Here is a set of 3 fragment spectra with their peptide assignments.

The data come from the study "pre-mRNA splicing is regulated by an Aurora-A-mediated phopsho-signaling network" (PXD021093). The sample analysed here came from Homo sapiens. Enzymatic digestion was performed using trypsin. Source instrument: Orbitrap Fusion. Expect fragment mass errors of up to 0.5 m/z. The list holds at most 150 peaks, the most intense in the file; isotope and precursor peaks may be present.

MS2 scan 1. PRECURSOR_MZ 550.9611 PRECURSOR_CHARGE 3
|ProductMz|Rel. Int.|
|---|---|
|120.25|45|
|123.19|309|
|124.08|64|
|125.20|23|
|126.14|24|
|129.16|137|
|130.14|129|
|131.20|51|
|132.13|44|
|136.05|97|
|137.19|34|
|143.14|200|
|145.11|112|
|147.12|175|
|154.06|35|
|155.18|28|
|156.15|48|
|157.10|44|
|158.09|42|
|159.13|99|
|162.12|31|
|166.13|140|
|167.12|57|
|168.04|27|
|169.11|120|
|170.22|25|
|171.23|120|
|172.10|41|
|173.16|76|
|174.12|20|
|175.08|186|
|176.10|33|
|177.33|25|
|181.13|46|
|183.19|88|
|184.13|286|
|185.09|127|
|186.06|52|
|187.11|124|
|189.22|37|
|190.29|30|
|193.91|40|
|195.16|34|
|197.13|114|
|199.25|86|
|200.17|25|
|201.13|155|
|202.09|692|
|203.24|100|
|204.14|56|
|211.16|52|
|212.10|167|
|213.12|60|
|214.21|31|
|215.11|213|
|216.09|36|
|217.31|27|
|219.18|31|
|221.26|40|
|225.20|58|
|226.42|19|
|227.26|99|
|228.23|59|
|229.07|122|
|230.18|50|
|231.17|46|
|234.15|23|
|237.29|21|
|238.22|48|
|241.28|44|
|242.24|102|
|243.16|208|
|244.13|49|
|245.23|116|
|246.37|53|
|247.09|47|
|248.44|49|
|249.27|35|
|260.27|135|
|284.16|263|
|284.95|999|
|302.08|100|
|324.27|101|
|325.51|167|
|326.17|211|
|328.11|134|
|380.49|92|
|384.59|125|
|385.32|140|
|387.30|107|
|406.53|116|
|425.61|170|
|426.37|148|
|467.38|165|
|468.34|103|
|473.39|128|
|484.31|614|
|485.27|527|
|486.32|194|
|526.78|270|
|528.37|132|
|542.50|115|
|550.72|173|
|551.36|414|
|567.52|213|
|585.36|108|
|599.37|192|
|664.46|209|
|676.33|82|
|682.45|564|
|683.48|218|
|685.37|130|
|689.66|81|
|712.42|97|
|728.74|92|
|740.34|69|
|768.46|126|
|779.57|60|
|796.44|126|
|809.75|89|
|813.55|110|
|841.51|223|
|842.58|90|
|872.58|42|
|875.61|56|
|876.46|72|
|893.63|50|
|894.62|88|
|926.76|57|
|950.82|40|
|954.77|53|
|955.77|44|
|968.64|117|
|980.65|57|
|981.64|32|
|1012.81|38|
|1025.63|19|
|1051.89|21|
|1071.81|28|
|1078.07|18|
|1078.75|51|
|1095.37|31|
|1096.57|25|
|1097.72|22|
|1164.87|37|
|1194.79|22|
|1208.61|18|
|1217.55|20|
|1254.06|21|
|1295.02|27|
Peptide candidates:
#1 VDIEVDSPNPTPVLR, 0.99
Molecular formula: C72H119N19O25
Share of listed intensity explained: 18%
Organism: Homo sapiens
Fragment matches: 175.08: y1, 387.30: y3, 484.31: y4, 585.36: y5, 682.45: y6, 796.44: y7, 893.63: y8, 980.65: y9, 1194.79: y11, 215.11: b2, 328.11: b3, 467.38: y4-NH3, 664.46: y6-H2O, 197.13: b2-H2O, 187.11: a2, 683.48: y6 13C, 981.64: y9 13C

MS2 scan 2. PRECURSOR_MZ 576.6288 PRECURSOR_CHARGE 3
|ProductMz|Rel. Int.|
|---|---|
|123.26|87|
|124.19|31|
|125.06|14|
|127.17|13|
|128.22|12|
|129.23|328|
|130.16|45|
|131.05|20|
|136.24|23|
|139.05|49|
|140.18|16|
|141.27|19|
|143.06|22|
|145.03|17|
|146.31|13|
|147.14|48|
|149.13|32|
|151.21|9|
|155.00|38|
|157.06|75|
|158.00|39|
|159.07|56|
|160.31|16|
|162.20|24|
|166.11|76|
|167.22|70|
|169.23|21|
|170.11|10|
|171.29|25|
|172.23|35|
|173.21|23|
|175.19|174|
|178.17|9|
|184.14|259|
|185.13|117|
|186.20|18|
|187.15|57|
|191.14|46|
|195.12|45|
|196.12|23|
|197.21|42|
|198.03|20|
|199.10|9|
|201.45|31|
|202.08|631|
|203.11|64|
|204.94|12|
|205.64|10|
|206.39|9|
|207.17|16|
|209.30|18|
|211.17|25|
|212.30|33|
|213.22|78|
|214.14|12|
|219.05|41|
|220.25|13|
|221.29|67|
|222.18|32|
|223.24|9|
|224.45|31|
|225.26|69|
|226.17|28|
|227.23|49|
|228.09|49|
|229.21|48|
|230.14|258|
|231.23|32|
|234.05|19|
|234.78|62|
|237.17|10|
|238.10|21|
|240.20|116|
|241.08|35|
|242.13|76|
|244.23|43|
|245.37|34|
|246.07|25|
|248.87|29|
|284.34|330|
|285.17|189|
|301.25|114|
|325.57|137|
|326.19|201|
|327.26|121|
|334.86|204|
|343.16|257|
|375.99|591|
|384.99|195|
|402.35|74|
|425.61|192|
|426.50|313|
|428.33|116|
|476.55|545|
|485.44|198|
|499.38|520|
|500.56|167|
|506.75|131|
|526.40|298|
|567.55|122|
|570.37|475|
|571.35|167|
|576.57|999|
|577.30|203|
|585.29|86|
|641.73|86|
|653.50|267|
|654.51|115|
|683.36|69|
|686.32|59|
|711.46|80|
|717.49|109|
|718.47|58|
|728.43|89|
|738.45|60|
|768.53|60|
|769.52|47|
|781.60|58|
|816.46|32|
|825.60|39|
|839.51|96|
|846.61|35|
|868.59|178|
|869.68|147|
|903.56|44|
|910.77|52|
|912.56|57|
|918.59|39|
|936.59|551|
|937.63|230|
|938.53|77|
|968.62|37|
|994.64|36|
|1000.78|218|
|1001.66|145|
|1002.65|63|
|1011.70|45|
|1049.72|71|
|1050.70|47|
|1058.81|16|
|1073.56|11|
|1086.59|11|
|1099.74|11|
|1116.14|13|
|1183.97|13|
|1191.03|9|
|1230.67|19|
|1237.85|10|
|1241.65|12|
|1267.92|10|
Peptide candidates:
#1 NDAGEKLPSVM(ox)AGVPAR, 0.99
Molecular formula: C72H122N22O25S
Share of listed intensity explained: 26%
Organism: Homo sapiens
Fragment matches: 175.19: y1, 343.16: y3, 499.38: y5, 570.37: y6, 717.49: y7, 816.46: y8, 903.56: y9, 686.32: y13(2+), 230.14: b2, 301.25: b3, 728.43: b7, 825.60: b8, 912.56: b9, 1011.70: b10, 506.75: b10(2+), 326.19: y3-NH3, 711.46: b7-NH3, 768.53: b16-H2O(2+), 202.08: a2, 500.56: y5 13C, 571.35: y6 13C, 718.47: y7 13C

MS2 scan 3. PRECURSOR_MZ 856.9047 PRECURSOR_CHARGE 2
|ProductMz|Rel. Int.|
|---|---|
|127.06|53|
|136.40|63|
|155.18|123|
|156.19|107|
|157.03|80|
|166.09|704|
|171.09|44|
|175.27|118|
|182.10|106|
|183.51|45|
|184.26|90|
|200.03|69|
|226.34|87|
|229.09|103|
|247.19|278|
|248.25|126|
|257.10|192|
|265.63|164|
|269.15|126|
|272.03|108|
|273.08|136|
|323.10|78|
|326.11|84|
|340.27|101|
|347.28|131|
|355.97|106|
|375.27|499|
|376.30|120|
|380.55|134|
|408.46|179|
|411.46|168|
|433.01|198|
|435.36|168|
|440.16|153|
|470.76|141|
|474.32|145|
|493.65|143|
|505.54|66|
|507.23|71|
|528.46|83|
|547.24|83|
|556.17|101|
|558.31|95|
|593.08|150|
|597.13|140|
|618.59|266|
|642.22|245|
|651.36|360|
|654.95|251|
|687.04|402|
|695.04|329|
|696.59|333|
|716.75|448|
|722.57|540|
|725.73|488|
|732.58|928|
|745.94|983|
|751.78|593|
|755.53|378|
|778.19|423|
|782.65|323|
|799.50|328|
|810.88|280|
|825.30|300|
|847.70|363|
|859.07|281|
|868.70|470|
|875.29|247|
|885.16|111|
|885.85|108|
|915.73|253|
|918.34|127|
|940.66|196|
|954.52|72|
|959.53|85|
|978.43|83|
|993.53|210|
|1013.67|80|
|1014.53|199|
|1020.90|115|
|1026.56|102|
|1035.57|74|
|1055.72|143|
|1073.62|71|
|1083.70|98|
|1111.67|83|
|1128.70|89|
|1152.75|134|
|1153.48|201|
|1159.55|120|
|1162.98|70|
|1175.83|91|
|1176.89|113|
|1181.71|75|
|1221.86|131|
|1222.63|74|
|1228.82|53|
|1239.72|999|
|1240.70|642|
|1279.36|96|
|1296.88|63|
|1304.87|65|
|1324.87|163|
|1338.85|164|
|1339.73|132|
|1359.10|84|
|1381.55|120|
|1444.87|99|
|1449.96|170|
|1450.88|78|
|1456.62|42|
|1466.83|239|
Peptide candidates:
#1 VM(ox)QVSPDGQHLASGDR, 0.99
Molecular formula: C69H113N23O26S
Share of listed intensity explained: 23%
Organism: Homo sapiens
Fragment matches: 175.27: y1, 505.54: y5, 618.59: y6, 755.53: y7, 940.66: y9, 1055.72: y10, 528.46: y10(2+), 1152.75: y11, 1239.72: y12, 1338.85: y13, 1466.83: y14, 247.19: b2, 375.27: b3, 474.32: b4, 347.28: y3 or a3, 847.70: parent-H2O(2+), 376.30: b3 13C, 1240.70: y12 13C, 1339.73: y13 13C